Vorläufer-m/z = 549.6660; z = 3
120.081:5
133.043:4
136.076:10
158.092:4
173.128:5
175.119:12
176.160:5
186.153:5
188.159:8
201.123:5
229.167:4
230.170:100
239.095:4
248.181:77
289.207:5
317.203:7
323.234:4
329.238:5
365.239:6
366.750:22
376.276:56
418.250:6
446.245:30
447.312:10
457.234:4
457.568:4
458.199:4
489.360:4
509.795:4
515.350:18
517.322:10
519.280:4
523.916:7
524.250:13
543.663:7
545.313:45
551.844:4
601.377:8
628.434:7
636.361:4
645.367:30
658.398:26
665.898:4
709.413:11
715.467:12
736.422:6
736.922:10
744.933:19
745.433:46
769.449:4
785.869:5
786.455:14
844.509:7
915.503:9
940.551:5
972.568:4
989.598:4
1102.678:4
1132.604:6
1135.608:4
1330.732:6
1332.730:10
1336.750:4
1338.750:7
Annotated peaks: [(230.170, "cleaved tag"), (289.207, "a1"), (317.203, "b1"), (323.234, "y3++"), (366.750, "y4++"), (376.276, "y1"), (418.250, "a2"), (446.245, "b2"), (515.350, "y2-NH3"), (517.322, "a3"), (543.663, "prec-H2O+++"), (545.313, "b3"), (551.844, "y7++"), (601.377, "y8++"), (628.434, "y3-NH3"), (636.361, "b9++"), (658.398, "b4"), (665.898, "y9++"), (715.467, "y4-NH3"), (786.455, "b5"), (844.509, "y5-NH3"), (915.503, "b6"), (972.568, "y6-NH3"), (989.598, "y6"), (1102.678, "y7")]
Top hit: [TMT6plex]-SEVLQESIRK[TMT6plex]
Certainty: 99%
Elemental formula: C66[13C]8H129N17[15N]2O22 | Mass error: -0.4 ppm | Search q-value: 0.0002 | Source protein: Syndetin (VPS50, Q96JG6) | Protein positions: 434-443 | Organism: Homo sapiens | Neutral mass: 1645.976 Da | Order not fixed by the main ion series: I8-R9

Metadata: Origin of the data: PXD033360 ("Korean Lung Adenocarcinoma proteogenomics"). The sample derives from Homo sapiens. Sample details: material: lung tissue; clinical group: never-smoker lung adenocarcinoma without EGFR or ALK alteration; extract: tryptic peptides, high-pH reversed-phase fraction, global proteome; fraction: 1. The protease here was trypsin. MS2 spectra: HCD, acquired on Q Exactive.